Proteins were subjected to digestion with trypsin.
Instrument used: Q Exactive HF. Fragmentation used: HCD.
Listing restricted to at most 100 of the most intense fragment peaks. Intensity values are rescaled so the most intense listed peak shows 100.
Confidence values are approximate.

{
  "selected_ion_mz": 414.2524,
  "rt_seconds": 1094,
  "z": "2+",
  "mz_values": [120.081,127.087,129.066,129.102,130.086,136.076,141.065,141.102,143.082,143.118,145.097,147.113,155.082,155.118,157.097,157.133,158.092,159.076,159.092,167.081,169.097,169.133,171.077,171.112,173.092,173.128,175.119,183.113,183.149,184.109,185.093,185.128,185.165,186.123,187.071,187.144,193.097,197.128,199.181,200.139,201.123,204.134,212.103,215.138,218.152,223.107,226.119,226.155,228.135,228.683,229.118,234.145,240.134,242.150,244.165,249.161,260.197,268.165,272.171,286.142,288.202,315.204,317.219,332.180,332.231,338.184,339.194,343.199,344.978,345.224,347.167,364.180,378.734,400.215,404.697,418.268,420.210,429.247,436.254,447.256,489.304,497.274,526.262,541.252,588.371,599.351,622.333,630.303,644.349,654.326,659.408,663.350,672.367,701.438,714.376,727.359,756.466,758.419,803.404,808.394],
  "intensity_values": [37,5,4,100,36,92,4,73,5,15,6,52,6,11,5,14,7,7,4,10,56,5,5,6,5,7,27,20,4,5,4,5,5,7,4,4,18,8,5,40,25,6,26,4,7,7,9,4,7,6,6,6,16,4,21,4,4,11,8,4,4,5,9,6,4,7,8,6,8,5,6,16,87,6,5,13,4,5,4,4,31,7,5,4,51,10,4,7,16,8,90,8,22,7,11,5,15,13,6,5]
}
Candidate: APAVATGIK
ID confidence: near certain, 99%
PTMs: none
Elemental formula: C37H66N10O11
Calculated monoisotopic mass: 826.4913 Da
Error: -1.2 ppm
Matched intensity: 47%
Backbone bonds with an ion: 8 of 8
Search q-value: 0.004
Observed mass: 826.490 Da
Order not shown by the fragments: none
Explained peaks:
147.113,y1
260.197,y2
317.219,y3
418.268,y4
489.304,y5
588.371,y6
659.408,y7
756.466,y8
378.734,y8++
169.097,b2
240.134,b3
129.102,y1-H2O
130.086,y1-NH3
201.123,y4-NH3++
141.102,a2
242.150,internal AVA
268.165,internal PAV
343.199,internal AVAT
497.274,internal PAVATG